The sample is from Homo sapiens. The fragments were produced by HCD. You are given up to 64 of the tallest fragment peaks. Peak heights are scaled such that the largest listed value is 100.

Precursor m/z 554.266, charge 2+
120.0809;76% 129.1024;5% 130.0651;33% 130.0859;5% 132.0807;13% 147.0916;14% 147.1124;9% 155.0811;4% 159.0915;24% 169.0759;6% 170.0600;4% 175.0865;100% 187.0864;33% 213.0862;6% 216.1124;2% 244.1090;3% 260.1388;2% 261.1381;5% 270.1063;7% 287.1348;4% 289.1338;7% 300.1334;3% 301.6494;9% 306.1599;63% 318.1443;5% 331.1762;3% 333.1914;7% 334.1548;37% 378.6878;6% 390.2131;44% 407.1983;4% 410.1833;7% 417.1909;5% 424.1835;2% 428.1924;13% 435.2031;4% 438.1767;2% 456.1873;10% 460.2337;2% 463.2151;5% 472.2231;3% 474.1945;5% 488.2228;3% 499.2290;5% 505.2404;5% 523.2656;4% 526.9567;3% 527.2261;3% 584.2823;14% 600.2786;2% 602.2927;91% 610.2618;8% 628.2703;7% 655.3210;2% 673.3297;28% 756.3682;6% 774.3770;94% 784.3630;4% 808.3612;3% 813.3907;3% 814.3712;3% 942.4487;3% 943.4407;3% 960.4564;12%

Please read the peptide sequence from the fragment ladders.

The neutral mass of the precursor (m/z 554.266, 2+) is 1106.517 Da.

For the y series, read from the C-terminus and start from water plus a proton (19.018):
y1 147.1124: +128.0946 = K
y2 333.1914: +186.0790 = W
y3 390.2131: +57.0217 = G
y4 505.2404: +115.0273 = D
y5 602.2927: +97.0523 = P
y6 673.3297: +71.0370 = A
y7 774.3770: +101.0473 = T
y8 960.4564: +186.0794 = W
The whole peptide (MH+) lies 147.07 above the last y ion, matching F

Beginning at a proton (1.007), read the b ions from the N-terminus:
b2 334.1548: +333.1475 = maybe F + W; order not shown
b3 435.2031: +101.0483 = T

Spectrum assigned to FWTAPDGWK (calc. 1106.519 Da).

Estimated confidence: 0.99
Peak assignments: [(774.3770, "y7"), (602.2927, "y5"), (120.0809, "imm. F"), (306.1599, "a2"), (390.2131, "y3"), (334.1548, "b2"), (673.3297, "y6"), (159.0915, "imm. W"), (584.2823, "y5-H2O"), (960.4564, "y8"), (456.1873, "internal-PDGW"), (301.6494, "y5++"), (147.1124, "y1"), (333.1914, "y2"), (270.1063, "internal-PDG"), (213.0862, "internal-PD"), (378.6878, "y7-H2O++"), (756.3682, "y7-H2O"), (129.1024, "y1-H2O"), (505.2404, "y4"), (417.1909, "b3-H2O"), (130.0859, "y1-NH3"), (435.2031, "b3"), (244.1090, "internal-GW"), (472.2231, "y8-NH3++"), (942.4487, "y8-H2O"), (655.3210, "y6-H2O"), (216.1124, "internal-GW-CO")]